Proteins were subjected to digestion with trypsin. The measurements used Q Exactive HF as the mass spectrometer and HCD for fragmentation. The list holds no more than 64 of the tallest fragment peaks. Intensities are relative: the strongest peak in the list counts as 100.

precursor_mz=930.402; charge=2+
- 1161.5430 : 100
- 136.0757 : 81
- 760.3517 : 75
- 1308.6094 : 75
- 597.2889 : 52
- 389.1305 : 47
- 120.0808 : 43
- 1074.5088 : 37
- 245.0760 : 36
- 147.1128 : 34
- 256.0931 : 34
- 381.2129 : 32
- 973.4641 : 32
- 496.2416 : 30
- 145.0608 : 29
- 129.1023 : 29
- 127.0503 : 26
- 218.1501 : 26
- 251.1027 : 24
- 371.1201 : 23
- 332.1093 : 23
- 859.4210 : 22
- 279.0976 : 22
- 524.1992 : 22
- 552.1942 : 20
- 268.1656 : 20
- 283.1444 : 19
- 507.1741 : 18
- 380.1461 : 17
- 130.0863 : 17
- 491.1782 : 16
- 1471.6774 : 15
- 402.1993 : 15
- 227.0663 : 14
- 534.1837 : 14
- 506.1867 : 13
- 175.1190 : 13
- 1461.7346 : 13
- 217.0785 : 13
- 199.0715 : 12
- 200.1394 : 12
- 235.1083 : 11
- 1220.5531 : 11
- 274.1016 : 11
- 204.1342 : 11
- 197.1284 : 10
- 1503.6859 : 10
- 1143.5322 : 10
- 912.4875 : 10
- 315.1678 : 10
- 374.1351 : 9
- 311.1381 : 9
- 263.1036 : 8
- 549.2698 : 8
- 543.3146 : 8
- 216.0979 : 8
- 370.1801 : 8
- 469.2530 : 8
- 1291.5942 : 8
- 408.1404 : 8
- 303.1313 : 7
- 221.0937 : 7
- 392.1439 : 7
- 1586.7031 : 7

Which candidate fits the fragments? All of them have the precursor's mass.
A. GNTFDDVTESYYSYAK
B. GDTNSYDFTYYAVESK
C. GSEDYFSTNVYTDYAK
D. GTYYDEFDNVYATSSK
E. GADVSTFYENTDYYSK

The answer is C. Match counts for b and y ions: 3 for A, 4 for B, 17 for C, 1 for D and 1 for E.

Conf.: high
Fragment matches: 147.1128 [y1] | 218.1501 [y2] | 381.2129 [y3] | 496.2416 [y4] | 597.2889 [y5] | 760.3517 [y6] | 859.4210 [y7] | 973.4641 [y8] | 1074.5088 [y9] | 1161.5430 [y10] | 1308.6094 [y11] | 1471.6774 [y12] | 1586.7031 [y13] | 145.0608 [b2] | 274.1016 [b3] | 389.1305 [b4] | 552.1942 [b5] | 129.1023 [y1-H2O] | 130.0863 [y1-NH3] | 200.1394 [y2-H2O] | 1143.5322 [y10-H2O] | 1291.5942 [y11-NH3] | 127.0503 [b2-H2O] | 256.0931 [b3-H2O] | 371.1201 [b4-H2O] | 534.1837 [b5-H2O] | 524.1992 [a5] | 216.0979 [int TN] | 227.0663 [int ED-H2O] | 235.1083 [int FS] | 245.0760 [int ED] | 251.1027 [int DY-CO] | 279.0976 [int DY] | 283.1444 [int YF-CO] | 303.1313 [int STN] | 311.1381 [int YF] | 315.1678 [int TNV] | 332.1093 [int SED] | 380.1461 [int YTD] | 402.1993 [int STNV] | 408.1404 [int EDY] | 120.0808 [F immonium] | 136.0757 [Y immonium]